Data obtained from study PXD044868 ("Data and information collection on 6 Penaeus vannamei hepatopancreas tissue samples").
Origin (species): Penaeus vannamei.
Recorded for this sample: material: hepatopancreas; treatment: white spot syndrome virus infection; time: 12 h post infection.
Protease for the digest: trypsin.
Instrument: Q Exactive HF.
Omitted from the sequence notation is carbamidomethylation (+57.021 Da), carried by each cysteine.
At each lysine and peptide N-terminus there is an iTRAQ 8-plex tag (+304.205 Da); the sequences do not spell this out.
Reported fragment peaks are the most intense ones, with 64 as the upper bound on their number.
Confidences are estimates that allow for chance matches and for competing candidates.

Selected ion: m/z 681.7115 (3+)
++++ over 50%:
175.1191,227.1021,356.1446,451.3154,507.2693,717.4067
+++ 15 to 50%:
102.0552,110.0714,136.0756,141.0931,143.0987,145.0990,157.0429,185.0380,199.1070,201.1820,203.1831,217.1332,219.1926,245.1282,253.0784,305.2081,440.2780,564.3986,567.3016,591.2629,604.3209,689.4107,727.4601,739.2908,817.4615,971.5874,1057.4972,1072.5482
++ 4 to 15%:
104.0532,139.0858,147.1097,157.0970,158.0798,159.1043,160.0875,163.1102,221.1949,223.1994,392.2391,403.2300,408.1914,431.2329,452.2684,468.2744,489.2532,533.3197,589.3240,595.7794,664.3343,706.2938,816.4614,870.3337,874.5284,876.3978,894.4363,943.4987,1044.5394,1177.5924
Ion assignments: y1 451.3154; y2 564.3986; y3 727.4601; y4 874.5284; y5 971.5874; b1 392.2391; b2 507.2693; b3 604.3209; b4 717.4067; b6 943.4987; b7 1072.5482; b2-H2O 489.2532; a4 689.4107; a7 1044.5394; internal PEE 356.1446; internal PFY 408.1914; immonium E 102.0552; immonium Y 136.0756; cleaved tag 305.2081
Putative IDs:
1. SDPLPEEPFYIK (prob. 0.99)
Mods: only the fixed ones
Molecular formula: C82[13C]14H147N19[15N]2O27
Precursor mass error: -2.9 ppm
Matched intensity: 42%
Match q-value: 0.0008
Observed mass: 2042.113 Da